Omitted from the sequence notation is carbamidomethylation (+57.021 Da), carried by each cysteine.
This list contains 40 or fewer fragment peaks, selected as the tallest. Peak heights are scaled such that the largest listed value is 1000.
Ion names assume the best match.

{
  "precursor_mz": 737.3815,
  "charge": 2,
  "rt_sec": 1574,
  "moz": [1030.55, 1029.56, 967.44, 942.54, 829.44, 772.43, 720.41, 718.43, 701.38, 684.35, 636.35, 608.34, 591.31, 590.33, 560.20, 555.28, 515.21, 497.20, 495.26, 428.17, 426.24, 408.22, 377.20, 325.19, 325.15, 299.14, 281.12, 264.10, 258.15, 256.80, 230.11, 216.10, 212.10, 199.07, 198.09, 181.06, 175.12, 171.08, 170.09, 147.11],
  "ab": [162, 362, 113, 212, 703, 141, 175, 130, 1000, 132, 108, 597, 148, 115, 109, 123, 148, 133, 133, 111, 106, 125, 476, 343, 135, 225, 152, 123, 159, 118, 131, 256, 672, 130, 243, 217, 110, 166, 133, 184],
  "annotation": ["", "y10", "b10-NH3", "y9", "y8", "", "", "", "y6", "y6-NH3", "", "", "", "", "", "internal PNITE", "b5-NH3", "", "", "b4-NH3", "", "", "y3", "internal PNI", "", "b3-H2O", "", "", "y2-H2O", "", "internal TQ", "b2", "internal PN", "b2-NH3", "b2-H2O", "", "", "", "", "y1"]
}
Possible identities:
1. QSTQSLGAPNITEK (99%)
PTMs: none
Calculated mass: 1472.7471 Da
Error: +0.9 ppm
Matched intensity: 63%
Bond coverage: 7 of 13
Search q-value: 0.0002
Protein: Nuclear transport factor 2 (MMYC01_207688, A0A175VX50)
Location: 39-52
Organism: Madurella mycetomatis
Cleavage: one end was not made by the enzyme
Order taken from the database: Q1-S2, T3-Q4, G7-A8, P9-I11, T12-E13

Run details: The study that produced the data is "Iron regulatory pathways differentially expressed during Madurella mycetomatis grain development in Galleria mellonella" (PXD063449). The analysed material came from Madurella mycetomatis. Recorded for this sample: strain: MM55; material: mycelia; treatment: iron limitation; time: 7 days; medium: iron-deplete yeast nitrogen base with glucose and glutamine, pH 6.5; extract: SDS lysate, FASP tryptic digest. Digestion of the proteins employed trypsin. Spectra from Q Exactive, fragmentation method HCD.